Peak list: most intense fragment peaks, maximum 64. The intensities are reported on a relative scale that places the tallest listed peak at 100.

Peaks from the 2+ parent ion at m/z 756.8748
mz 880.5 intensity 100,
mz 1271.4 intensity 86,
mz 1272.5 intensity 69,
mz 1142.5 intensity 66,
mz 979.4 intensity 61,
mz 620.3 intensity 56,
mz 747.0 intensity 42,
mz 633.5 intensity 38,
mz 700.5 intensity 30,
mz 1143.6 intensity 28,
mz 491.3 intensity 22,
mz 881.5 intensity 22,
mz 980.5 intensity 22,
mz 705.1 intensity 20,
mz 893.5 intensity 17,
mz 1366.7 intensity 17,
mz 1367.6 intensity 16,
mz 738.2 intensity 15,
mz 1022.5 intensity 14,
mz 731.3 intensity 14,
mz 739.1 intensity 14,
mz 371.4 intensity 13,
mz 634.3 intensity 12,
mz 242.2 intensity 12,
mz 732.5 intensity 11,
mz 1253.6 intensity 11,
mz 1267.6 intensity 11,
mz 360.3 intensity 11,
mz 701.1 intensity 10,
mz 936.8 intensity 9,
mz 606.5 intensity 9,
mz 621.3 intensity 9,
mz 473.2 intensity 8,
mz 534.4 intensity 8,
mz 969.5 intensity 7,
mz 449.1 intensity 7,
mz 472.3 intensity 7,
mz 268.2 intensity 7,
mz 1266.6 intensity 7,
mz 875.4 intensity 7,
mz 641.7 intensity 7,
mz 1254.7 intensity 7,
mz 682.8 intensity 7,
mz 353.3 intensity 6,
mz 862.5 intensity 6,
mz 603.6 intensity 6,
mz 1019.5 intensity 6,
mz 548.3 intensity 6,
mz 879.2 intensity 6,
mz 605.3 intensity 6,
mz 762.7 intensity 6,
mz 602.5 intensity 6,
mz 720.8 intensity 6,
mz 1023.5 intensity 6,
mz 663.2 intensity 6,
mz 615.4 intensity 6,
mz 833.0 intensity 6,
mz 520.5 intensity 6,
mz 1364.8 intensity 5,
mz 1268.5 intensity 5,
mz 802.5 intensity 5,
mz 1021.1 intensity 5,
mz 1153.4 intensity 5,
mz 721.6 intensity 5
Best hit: LKEYVMEEMNVK
Probability: 99%
Also possible: n/a
PTMs: none; Elemental formula: C66H109N15O21S2; Calculated monoisotopic mass: 1511.7364 Da; Share of listed intensity explained: 75%; Bonds covered: 10 of 11; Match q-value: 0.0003; Precursor neutral mass: 1511.735 Da
Identified fragments: b2 242.2, b3-H2O 353.3, y3 360.3, b3 371.4, y4-H2O 473.2, y4 491.3, b4 534.4, a5 605.3, b5-H2O 615.4, y5 620.3, y5 iso1 621.3, b5 633.5, b5 iso1 634.3, y11++ 700.5, y6-H2O 731.3, y7-H2O 862.5, b7-H2O 875.4, y7 880.5, y7 iso1 881.5, b7 893.5, y8 979.4, y8 iso1 980.5, b8 1022.5, b8 iso1 1023.5, y9 1142.5, y9 iso1 1143.6, b9 1153.4, y10-H2O 1253.6, b10 1267.6, b10 iso1 1268.5, y10 1271.4, y10 iso1 1272.5, b11 1366.7, b11 iso1 1367.6

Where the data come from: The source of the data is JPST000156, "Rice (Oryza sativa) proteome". The sample is from Oryza sativa. Sample details: material: undifferentiated cultured cells; extract: tryptic digest. Enzymatic digestion was performed using trypsin. Measurements were performed with LTQ Orbitrap as the instrument. Fragment tolerance: 0.5 m/z.